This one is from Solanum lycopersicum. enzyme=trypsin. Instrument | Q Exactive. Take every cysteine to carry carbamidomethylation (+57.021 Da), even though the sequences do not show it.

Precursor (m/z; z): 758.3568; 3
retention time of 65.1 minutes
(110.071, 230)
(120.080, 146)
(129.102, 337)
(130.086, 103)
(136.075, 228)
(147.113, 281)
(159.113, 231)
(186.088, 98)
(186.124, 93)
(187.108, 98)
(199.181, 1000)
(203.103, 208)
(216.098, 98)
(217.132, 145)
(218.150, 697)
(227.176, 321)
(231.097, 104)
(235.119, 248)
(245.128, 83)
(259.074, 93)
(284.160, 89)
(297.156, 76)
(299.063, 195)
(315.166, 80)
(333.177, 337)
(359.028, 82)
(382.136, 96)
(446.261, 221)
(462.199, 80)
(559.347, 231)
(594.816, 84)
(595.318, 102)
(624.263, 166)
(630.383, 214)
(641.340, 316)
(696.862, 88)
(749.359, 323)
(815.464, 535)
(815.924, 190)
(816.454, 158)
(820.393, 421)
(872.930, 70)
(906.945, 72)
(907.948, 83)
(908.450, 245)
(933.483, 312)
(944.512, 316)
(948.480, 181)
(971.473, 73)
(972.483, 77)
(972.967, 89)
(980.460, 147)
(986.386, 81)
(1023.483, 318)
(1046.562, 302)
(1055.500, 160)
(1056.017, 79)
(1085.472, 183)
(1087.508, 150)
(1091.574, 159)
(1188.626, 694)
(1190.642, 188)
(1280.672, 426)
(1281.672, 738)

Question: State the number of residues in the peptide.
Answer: It has 20 residues.

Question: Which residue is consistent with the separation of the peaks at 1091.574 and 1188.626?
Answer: The gap amounts to 97.052; the matching residue is proline (P) at residue mass 97.053.

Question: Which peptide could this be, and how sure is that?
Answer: VSQM(+15.99)IEDHEPFEGQALLDAK
Confidence: highly likely
Lower-ranked matches: none

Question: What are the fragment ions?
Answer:
m/z 110.071: H immonium
m/z 120.080: F immonium
m/z 129.102: y1-18
m/z 130.086: y1-17
m/z 147.113: y1
m/z 159.113: a2
m/z 187.108: b2
m/z 218.150: y2
m/z 297.156: b3-18
m/z 315.166: b3
m/z 333.177: y3
m/z 382.136: internal-EDH
m/z 446.261: y4
m/z 462.199: b4
m/z 559.347: y5
m/z 594.816: y11^2
m/z 595.318: y11^2 isotope
m/z 630.383: y6
m/z 815.464: y8
m/z 944.512: y9
m/z 1087.508: y19^2
m/z 1091.574: y10
m/z 1188.626: y11

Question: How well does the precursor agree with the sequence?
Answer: The calculated m/z equals 758.3633; accordingly, the error equals -8.6 ppm.